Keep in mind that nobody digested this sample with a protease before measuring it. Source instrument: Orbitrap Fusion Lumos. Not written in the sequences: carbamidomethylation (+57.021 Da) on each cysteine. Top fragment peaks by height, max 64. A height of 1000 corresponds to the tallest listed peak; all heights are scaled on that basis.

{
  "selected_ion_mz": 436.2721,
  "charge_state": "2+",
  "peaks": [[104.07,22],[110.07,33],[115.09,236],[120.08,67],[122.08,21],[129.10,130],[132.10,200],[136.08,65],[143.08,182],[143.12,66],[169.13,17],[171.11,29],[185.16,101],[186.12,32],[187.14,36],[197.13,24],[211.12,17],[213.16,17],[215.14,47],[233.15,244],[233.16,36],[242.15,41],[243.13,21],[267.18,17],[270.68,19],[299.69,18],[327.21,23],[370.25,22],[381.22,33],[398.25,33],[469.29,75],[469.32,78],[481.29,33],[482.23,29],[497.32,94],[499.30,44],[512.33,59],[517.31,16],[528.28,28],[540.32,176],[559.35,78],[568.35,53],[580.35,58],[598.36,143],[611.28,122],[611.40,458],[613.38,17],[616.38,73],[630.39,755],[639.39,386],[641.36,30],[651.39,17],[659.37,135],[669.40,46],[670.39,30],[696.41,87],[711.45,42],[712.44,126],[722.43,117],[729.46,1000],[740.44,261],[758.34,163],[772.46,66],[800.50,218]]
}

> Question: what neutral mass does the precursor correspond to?
The neutral mass is 870.530 Da, from (m/z − 1.00728) × 2.

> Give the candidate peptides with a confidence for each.
AAVARAVTL [very strong, 99%]

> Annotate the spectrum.
| m/z | ion |
|---|---|
| 115.09 | a2 |
| 132.10 | y1 |
| 143.08 | b2 |
| 143.12 | internal AV-28 |
| 171.11 | internal AV |
| 215.14 | y2-18 |
| 233.15 | y2 |
| 242.15 | b3 |
| 327.21 | internal VAR |
| 398.25 | internal AVAR |
| 469.29 | b5 |
| 512.33 | a6 |
| 540.32 | b6 |
| 559.35 | y5 |
| 611.40 | a7 |
| 630.39 | y6 |
| 639.39 | b7 |
| 711.45 | y7-18 |
| 712.44 | a8 |
| 722.43 | b8-18 |
| 729.46 | y7 |
| 740.44 | b8 |
| 800.50 | y8 |

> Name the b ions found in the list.
b2, b3, b5, b6, b7 and b8.

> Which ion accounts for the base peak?
The peak at m/z 729.46 is the ion y7, which here means the last 7 residues (VARAVTL), charge 1+.

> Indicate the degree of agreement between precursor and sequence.
m/z calculated: 436.2716. Resulting error: +1.1 ppm.